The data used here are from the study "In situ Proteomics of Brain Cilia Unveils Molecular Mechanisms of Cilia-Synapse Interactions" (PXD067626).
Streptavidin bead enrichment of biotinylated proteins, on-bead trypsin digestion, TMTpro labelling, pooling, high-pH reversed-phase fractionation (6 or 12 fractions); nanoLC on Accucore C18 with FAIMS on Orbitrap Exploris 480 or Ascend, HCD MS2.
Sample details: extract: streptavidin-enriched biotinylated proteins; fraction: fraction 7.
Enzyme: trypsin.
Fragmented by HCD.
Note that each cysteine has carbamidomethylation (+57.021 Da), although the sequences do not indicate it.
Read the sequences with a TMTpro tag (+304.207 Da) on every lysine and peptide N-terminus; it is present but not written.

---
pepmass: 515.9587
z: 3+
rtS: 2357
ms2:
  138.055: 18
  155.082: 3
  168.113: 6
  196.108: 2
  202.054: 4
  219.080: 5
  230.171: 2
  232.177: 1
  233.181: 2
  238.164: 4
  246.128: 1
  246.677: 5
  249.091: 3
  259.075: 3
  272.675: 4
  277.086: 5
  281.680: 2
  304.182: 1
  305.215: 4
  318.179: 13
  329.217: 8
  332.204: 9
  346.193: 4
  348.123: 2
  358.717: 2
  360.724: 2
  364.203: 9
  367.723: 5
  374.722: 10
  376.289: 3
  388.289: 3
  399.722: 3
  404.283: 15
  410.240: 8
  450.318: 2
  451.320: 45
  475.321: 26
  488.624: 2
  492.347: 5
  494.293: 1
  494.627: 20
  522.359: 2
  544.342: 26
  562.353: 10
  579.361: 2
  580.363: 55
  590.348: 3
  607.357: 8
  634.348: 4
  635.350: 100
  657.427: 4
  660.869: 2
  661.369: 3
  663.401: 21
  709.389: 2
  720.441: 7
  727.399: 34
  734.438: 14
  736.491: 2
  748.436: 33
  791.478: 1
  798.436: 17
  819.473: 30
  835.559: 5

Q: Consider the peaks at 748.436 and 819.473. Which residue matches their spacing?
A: The match is alanine (A): gap 71.037, residue mass 71.037.

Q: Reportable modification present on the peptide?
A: Reportable modification: yes; oxidation on M6.

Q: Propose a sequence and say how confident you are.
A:
1. VACIAM[Oxidation]EK 0.99

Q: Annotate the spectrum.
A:
- 219.080: int. AM[Oxidation]
- 249.091: int. M[Oxidation]E-28
- 259.075: int. M[Oxidation]E-18
- 277.086: int. M[Oxidation]E
- 281.680: y2-18(2+)
- 305.215: intact tag
- 332.204: y3-64(2+)
- 348.123: int. AM[Oxidation]E
- 364.203: y3(2+)
- 367.723: y4-64(2+)
- 376.289: a1
- 399.722: y4(2+)
- 404.283: b1
- 451.320: y1
- 475.321: b2
- 494.627: p-64(3+)
- 562.353: y2-18
- 580.363: y2
- 607.357: a3
- 635.350: b3
- 663.401: y3-64
- 709.389: y3-18
- 720.441: a4
- 727.399: y3
- 734.438: y4-64
- 748.436: b4
- 791.478: a5
- 798.436: y4
- 819.473: b5

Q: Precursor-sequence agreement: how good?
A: Expected m/z 515.9590; deviation -0.6 ppm.

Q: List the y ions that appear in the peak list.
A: y1, y2, y3 and y4.

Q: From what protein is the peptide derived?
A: Peripheral plasma membrane protein CASK (Cask, O70589), residues 682 to 689.